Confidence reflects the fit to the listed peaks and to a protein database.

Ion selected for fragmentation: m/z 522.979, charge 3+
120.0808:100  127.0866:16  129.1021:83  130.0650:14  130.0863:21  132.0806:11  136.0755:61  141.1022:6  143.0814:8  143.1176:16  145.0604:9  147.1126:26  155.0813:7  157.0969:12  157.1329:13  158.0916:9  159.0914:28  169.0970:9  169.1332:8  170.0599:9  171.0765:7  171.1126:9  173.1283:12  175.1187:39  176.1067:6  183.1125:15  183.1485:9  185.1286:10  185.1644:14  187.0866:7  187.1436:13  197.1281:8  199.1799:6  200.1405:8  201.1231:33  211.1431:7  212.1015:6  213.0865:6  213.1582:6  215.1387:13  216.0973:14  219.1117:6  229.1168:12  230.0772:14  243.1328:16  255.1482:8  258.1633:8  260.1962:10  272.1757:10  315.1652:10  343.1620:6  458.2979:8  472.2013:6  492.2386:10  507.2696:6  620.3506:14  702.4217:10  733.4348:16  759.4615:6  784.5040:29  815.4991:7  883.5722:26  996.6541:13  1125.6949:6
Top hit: VGGDLEIVGIRPTLK
Est. probability: 0.99
Formula: C70H123N19O21
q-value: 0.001
Observed mass: 1565.915 Da
Fragment assignments: a2 (129.1021), y1-NH3 (130.0863), y1 (147.1126), b2 (157.0969), GGD internal (230.0772), y2 (260.1962), GGDL internal (343.1620), y4 (458.2979), y7 (784.5040), y8 (883.5722), y9 (996.6541), y10 (1125.6949)

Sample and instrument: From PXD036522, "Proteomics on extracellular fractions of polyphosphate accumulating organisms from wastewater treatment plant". Conditions of this sample: organism: polyphosphate accumulating organism enrichment (Ca. Accumulibacter, Dechloromonas); material: extracellular polymeric substances of enrichment biomass; treatment: 13C-acetate labelling; medium: mineral medium with acetate and yeast extract; setting: anaerobic-aerobic sequencing batch reactor, end of aerobic phase; extract: alkaline EPS extraction (0.1 M NaOH, 80 °C). Digestion: trypsin. Mass spectrometer Q Exactive, fragmentation HCD.